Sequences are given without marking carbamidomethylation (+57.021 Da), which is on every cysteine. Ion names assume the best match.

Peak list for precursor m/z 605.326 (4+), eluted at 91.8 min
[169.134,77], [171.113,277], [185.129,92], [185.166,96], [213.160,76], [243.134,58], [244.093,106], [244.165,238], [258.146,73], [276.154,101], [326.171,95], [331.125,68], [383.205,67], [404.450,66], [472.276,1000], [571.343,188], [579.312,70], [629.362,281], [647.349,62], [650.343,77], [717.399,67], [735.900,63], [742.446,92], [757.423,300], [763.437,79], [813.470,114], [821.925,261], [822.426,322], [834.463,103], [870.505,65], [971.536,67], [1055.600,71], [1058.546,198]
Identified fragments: 276.154 = y2 +EK, 472.276 = y4 +PV, 571.343 = y5 +V, 757.423 = y6 +W, 870.505 = y7 +L, 185.129 = b2 +AI, 629.362 = b6, 742.446 = b7 +L, 813.470 = b8 +A, 1055.600 = b10 +LE, 258.146 = y2-H2O, 822.426 = b15-H2O²⁺, 243.134 = int(LE), 244.093 = int(DQ), 326.171 = int(PVE), 331.125 = int(SDQ), 383.205 = int(WVP)
ID: AIKTTNLALEYSDQLWVPVEK
Probability correct: 0.99
Mods: none; Formula: C111H176N26O34; From protein: 2,3-bisphosphoglycerate-dependent phosphoglycerate mutase (gpmA, P59161); Protein positions: 61-81; Neutral mass: 2417.275 Da; Residues whose order the peaks leave open: A1-I2, K3-N6, L9-E10, Y11-Q14, P18-V19, E20-K21

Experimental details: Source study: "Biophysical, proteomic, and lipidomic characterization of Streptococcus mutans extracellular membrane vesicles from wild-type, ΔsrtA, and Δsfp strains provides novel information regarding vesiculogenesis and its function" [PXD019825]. Sample source (organism): Streptococcus mutans serotype C. Protease for the digest: trypsin. The instrument used was Q Exactive HF.